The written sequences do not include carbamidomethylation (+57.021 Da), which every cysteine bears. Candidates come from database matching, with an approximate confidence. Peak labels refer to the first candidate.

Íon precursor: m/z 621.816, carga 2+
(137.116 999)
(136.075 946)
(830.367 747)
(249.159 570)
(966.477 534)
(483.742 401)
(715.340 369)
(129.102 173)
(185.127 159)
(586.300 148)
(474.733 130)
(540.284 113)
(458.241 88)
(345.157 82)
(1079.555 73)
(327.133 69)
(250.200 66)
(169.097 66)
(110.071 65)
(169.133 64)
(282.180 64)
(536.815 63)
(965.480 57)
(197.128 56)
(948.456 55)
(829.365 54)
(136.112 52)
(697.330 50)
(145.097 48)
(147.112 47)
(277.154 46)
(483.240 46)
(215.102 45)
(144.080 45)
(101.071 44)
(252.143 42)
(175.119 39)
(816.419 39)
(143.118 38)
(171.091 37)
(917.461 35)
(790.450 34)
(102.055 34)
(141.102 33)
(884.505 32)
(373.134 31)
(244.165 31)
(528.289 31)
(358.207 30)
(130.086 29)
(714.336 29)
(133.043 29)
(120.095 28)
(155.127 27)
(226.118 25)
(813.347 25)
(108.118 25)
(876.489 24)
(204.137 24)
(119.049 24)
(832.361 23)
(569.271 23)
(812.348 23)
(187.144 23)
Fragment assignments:
- y1 +R[Label:13C(6)15N(4)], 185.127
- y2 +C, 345.157
- y3 +L, 458.241
- y4 +Q, 586.300
- y5 +E, 715.340
- y6 +D, 830.367
- y7 +K[Label:13C(6)15N(2)], 966.477
- y7^2+, 483.742
- y8 +L, 1079.555
- y8^2+, 540.284
- b2 +YL, 277.154
- b4 +K[Label:13C(6)15N(2)]D, 528.289
- y4-NH3, 569.271
- y5-H2O, 697.330
- y6-NH3, 813.347
- y7-H2O^2+, 474.733
- a2, 249.159
- internal LK[Label:13C(6)15N(2)], 250.200
- internal K[Label:13C(6)15N(2)]D, 252.143
- internal DEQ, 373.134
- immonium Q, 101.071
- immonium E, 102.055
- immonium C(cam), 133.043
- immonium Y, 136.075
Putative peptide: YLK[Label:13C(6)15N(2)]DEQLCR[Label:13C(6)15N(4)] - very high, 99%
Mods: a heavy SILAC label on K3 and a heavy SILAC label on R9
Monoisotopic mass: 1241.6193 Da
Bond coverage: 8 of 8
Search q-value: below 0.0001
Taxon: Homo sapiens
Measured neutral mass: 1241.617 Da
Residues whose order the peaks leave open: none

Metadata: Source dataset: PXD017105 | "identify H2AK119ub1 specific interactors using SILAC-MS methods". The sample originates from Homo sapiens. Sample details: strain: HEK293T; material: nuclear extract pull-down; extract: mononucleosome pull-down, in-gel digest; bait: H2AK119ub1 mononucleosome and unmodified H2A mononucleosome mixed. enzyme=trypsin. The instrument in this experiment was Q Exactive; ions were fragmented by HCD.